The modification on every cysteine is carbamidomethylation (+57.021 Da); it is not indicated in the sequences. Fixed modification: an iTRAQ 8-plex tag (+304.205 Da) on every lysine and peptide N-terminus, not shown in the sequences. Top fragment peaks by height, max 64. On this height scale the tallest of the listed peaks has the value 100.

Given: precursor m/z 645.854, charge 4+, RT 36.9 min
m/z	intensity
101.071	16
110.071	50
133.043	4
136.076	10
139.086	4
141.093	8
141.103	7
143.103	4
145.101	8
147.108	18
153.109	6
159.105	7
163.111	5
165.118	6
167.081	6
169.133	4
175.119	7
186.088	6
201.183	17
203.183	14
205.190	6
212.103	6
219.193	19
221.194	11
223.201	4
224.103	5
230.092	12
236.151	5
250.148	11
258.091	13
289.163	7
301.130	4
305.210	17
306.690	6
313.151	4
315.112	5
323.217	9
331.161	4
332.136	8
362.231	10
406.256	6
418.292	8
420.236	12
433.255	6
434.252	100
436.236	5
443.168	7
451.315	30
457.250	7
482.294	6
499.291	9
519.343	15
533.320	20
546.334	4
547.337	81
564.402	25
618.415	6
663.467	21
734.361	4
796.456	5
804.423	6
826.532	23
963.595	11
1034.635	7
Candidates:
* ELPCGQTQTVQAHYVLK (prob. 0.99)
PTMs: only the fixed ones
Formula: C100[13C]14H186N30[15N]2O33S
Monoisotopic mass: 2579.3991 Da
Intensity explained: 60%
Bond coverage: 10 of 16
Residues the ladder does not order: P3-C4, G5-Q6, T7-Q11
Annotation:
- 101.071: immonium Q
- 110.071: immonium H
- 133.043: immonium C(cam)
- 136.076: immonium Y
- 186.088: int(GQ)
- 258.091: int(PC)
- 301.130: int(HY)
- 305.210: tag ion
- 313.151: int(TQT-18)
- 315.112: int(PCG)
- 331.161: int(TQT)
- 406.256: a1
- 434.252: b1
- 443.168: int(PCGQ)
- 451.315: y1
- 482.294: y5^2
- 519.343: a2
- 547.337: b2
- 564.402: y2
- 663.467: y3
- 796.456: y11^2
- 804.423: b4
- 826.532: y4
- 963.595: y5
- 1034.635: y6

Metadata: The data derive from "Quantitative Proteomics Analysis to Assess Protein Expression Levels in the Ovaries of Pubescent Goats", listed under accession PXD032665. Sample organism: Capra hircus. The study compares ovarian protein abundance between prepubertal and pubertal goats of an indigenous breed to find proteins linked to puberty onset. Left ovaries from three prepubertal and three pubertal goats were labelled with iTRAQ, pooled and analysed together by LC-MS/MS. The sample: strain: Anhui white goat; material: ovary; itraq mix: prepubertal and pubertal ovaries. Digest: trypsin. Note that the instrument was Q Exactive HF.